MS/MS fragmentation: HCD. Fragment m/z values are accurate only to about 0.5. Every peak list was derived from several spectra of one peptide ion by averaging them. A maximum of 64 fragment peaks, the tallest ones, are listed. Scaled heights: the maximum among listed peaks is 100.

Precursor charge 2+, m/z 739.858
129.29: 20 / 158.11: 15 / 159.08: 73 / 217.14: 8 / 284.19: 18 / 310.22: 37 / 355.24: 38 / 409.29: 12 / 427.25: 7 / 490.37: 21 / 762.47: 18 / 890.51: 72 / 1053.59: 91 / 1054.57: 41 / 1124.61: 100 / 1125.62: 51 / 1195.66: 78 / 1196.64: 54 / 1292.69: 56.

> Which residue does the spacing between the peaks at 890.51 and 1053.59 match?
The match is tyrosine (Y): gap 163.08, residue mass 163.06.

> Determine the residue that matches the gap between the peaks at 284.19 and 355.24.
Here the gap is 71.05, a match for alanine (A) with its residue mass of 71.04.

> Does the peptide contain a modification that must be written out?
The answer is no.

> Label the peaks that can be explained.
490.37: y4, 890.51: y8, 1053.59: y9 +Y, 1124.61: y10 +A, 1195.66: y11 +A, 1292.69: y12 +P, 284.19: b2 +WP, 355.24: b3 +A, 158.11: y1-NH3, 409.29: b4-NH3, 1054.57: y9 isotope, 1125.62: y10 isotope, 1196.64: y11 isotope

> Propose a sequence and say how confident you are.
WPAAYEDGVAMLR
Match confidence: very high

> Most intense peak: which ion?
The m/z 1124.61 peak is y10, meaning the last 10 residues (AYEDGVAMLR), charge 1+.

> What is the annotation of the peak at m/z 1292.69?
It is y12 at m/z 1292.69: the last 12 residues (PAAYEDGVAMLR), charge 1+.

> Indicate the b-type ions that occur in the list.
b2 and b3.

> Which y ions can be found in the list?
y4, y8, y9, y10, y11 and y12.